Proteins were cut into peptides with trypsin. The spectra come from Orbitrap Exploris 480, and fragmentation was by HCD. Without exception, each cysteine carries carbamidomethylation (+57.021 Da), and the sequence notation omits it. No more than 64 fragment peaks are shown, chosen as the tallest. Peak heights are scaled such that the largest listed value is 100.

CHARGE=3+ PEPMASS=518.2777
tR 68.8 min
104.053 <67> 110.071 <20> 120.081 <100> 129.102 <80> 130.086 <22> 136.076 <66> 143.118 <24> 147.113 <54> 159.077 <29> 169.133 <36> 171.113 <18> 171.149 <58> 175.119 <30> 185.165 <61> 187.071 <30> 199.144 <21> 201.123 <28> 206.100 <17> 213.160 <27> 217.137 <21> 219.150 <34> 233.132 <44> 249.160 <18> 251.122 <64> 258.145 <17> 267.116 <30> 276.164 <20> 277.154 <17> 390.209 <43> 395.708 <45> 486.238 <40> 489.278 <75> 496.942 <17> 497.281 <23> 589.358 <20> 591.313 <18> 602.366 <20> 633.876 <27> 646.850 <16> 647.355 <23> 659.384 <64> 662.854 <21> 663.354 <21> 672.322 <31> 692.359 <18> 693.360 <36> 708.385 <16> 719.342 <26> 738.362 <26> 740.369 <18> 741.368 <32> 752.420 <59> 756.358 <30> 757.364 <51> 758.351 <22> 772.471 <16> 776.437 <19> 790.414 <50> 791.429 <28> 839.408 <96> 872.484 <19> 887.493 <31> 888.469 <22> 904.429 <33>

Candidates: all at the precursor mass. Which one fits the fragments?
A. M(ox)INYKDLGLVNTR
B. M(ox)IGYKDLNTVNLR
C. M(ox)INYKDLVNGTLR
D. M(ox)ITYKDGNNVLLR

Option A. b and y ions with a match: 9 for A, 3 for B, 5 for C and 2 for D.

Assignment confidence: 99%
Interpreted peaks:
  175.119 y(1)
  276.164 y(2)
  390.209 y(3)
  489.278 y(4)
  602.366 y(5)
  659.384 y(6)
  772.471 y(7)
  887.493 y(8)
  646.850 y(11)^2+
  233.132 a(2)
  496.942 prec-CH4SO^3+
  104.053 Imm-M
  136.076 Imm-Y
  497.281 prec-CH4SO^3+ isotope
  647.355 y(11)^2+ isotope